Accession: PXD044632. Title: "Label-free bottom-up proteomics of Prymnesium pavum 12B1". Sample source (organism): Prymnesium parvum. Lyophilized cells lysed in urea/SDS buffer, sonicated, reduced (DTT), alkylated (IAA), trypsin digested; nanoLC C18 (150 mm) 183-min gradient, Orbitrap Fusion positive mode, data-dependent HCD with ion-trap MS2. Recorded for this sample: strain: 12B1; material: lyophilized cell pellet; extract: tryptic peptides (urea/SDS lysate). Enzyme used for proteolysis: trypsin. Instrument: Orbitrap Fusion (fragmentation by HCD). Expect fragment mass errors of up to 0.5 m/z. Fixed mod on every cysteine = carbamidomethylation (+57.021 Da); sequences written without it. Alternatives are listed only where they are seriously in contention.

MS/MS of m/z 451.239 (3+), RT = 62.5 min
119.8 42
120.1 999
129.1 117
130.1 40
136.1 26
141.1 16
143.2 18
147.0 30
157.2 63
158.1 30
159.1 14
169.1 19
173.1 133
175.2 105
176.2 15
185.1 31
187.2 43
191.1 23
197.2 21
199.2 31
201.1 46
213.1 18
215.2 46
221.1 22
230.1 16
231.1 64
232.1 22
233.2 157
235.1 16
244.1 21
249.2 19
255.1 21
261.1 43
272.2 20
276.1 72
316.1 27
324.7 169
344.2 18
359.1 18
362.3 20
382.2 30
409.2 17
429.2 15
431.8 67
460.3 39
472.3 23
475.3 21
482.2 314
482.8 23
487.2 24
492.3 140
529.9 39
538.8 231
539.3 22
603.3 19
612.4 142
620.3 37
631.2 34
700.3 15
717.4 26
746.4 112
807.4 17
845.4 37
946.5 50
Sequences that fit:
  GAFLTVDRPYGR [0.99]
PTMs: none
Protein match: Fatty acid desaturase domain-containing protein (AB1Y20_015821, A0AB34K415)
Location: 337-348
Organism: Prymnesium parvum
Precursor neutral mass: 1350.695 Da
Residues whose order the peaks leave open: G1-A2, P9-G11
Ions assigned: 120.1 -> Imm-F | 129.1 -> b2 | 136.1 -> Imm-Y | 157.2 -> y1-H2O | 175.2 -> y1 | 215.2 -> y2-NH3 | 276.1 -> b3 | 324.7 -> y5++ | 382.2 -> y6++ | 431.8 -> y7++ | 472.3 -> b5-H2O | 475.3 -> y4-NH3 | 482.2 -> y8++ | 492.3 -> y4 | 538.8 -> y9++ | 612.4 -> y10++ | 746.4 -> y6-NH3